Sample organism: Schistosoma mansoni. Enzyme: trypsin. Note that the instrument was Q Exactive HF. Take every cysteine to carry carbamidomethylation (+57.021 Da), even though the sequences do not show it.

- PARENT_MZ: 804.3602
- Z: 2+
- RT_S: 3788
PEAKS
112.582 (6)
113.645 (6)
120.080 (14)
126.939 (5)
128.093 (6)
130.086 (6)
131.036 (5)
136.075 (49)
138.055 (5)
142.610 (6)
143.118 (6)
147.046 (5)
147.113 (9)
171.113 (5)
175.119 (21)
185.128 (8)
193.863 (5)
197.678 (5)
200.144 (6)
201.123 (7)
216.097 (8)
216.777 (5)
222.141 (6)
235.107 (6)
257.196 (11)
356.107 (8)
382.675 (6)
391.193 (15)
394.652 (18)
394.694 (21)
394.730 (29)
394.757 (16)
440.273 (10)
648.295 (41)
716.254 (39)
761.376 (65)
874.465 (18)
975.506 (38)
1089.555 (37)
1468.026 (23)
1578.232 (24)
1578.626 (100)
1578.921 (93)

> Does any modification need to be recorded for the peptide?
Yes. Reportable: cyclisation to pyroglutamate on the N-terminus.

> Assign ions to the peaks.
175.12: y1 +R
391.19: y3 +SE
648.30: y5 +QE
761.38: y6 +L
874.47: y7 +L
975.51: y8 +T
1089.56: y9 +N
356.11: b3 +(-17.03)-QDE
716.25: b6-H2O
216.10: NT internal
136.08: Imm-Y

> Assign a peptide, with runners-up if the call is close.
(-17.03)-QDEYNTLLQESER
Est. probability: 99%

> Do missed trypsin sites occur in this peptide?
None were missed.